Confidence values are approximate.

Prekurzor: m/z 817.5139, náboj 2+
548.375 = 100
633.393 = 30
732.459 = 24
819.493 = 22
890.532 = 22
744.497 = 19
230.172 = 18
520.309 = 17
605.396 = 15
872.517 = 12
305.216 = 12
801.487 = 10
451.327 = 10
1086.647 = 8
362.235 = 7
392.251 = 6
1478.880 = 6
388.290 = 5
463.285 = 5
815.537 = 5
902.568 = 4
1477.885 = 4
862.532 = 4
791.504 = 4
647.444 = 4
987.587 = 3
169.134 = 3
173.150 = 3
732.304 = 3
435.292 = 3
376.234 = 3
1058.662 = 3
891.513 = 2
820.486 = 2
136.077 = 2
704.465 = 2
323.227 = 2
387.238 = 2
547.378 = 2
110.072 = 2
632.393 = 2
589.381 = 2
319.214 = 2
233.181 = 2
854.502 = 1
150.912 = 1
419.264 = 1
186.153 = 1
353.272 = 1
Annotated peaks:
451.327 y1
548.375 y2
647.444 y3
744.497 y4
815.537 y5
902.568 y6
362.235 b1
463.285 b2
520.309 b3
633.393 b4
732.459 b5
819.493 b6
890.532 b7
987.587 b8
1086.647 b9
801.487 b6-18
872.517 b7-18
435.292 a2
605.396 a4
704.465 a5
791.504 a6
862.532 a7
1058.662 a9
305.216 tag ion
Best candidate: (tmtpro)-GTGIVSAPVPK(tmtpro), confident, 99%
Mods: a TMTpro tag on the N-terminus and a TMTpro tag on K11 | Elemental formula: C62[13C]14H130N14[15N]4O20 | Error: +4.4 ppm | Intensity explained: 81% | Organism: Mus musculus

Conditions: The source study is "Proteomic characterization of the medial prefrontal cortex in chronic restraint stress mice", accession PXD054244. The sample material stems from Mus musculus. Conditions of this sample: material: medial prefrontal cortex. Proteins were cut into peptides with trypsin. Source instrument: Orbitrap Fusion Lumos.